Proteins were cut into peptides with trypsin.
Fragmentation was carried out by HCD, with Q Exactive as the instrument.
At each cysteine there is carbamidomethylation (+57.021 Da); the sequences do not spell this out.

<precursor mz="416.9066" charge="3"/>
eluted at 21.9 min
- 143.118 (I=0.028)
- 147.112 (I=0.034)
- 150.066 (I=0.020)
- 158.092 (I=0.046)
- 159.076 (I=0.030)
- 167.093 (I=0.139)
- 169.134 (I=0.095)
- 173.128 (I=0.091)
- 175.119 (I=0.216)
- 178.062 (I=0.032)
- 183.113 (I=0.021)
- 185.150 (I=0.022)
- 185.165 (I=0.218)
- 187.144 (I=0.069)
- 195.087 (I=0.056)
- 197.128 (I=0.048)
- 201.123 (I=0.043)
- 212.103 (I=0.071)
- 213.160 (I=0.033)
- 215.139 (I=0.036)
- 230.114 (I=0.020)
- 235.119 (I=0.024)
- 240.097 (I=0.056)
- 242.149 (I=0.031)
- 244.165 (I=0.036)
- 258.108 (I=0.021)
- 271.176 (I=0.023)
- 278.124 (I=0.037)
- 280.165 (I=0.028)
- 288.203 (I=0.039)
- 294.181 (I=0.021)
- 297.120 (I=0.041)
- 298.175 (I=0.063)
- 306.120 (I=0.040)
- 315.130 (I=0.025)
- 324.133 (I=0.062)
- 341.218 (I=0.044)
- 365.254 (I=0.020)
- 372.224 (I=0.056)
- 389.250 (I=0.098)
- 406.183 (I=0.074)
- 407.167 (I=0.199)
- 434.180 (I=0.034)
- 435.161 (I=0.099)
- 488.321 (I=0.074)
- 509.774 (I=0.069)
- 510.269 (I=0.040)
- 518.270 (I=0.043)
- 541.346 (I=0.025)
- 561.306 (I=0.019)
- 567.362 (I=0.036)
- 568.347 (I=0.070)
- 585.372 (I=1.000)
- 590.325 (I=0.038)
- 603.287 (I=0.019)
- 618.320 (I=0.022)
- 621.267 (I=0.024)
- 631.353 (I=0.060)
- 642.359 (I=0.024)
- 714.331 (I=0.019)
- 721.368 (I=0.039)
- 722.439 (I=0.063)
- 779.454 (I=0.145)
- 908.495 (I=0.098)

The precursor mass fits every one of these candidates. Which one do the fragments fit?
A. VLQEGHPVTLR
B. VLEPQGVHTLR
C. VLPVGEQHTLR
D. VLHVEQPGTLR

A fits best. Matched fragment ions of the b and y series: 10 for A, 4 for B, 4 for C and 4 for D.

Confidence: confident, 99%
Labelled peaks:
158.092	y1-NH3
167.093	int. GH-CO
169.134	int. PV-CO
173.128	int. VT-CO
175.119	y1
183.113	int. VT-H2O
185.165	a2
187.144	int. TL-CO
195.087	int. GH
197.128	int. PV
201.123	int. VT
213.160	b2
215.139	int. TL
230.114	int. QE-CO
235.119	int. HP
240.097	int. QE-H2O
242.149	int. LQ
258.108	int. QE
271.176	y2-NH3
280.165	int. PVT-H2O
288.203	y2
297.120	int. QEG-H2O
298.175	int. PVT
306.120	int. EGH-H2O
315.130	int. QEG
324.133	int. EGH
341.218	b3
372.224	y3-NH3
389.250	y3
488.321	y4
509.774	y9-H2O++
510.269	y9-NH3++
567.362	y5-H2O
568.347	y5-NH3
585.372	y5
722.439	y6
779.454	y7
908.495	y8